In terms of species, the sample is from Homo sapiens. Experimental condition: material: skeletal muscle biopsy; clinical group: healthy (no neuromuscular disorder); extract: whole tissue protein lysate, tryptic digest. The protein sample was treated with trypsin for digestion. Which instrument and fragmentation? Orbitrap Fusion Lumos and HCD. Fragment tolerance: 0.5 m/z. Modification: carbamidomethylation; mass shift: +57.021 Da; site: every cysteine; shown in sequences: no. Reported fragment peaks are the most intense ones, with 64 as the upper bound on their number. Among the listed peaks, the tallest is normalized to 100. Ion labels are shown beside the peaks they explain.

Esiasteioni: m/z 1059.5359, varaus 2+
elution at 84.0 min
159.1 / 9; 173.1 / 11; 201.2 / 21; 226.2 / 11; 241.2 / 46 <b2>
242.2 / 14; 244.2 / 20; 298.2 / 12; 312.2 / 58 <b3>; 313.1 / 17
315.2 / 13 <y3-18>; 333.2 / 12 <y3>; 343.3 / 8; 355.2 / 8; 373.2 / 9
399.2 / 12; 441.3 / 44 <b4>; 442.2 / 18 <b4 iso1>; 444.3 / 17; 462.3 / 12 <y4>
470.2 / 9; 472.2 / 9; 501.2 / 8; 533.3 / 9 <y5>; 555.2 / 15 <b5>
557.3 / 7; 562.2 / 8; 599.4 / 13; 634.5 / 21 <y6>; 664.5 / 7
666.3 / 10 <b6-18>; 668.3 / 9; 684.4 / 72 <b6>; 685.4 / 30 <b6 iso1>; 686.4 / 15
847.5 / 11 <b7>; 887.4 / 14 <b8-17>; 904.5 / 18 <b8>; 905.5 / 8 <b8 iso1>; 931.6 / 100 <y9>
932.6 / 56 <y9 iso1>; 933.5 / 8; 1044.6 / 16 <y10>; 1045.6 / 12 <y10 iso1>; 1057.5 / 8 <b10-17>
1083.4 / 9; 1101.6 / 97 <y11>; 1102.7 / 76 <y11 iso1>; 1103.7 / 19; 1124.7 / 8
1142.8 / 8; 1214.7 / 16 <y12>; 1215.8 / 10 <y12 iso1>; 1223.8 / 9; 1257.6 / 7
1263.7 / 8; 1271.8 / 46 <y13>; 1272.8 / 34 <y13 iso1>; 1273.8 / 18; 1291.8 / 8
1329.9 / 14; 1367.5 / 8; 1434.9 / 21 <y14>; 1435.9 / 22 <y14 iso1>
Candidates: {"[Formyl]-VLAENEYGIGLPAETAESVK": 0.90}
Explained intensity: 71%; Bond coverage: 14 of 19; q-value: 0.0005; Source protein: Titin (TTN, Q8WZ42); Residues: 22952-22971; Organism: Homo sapiens; Measured neutral mass: 2117.057 Da; Order not shown by the fragments: V1-L2, P12-E14, S18-K20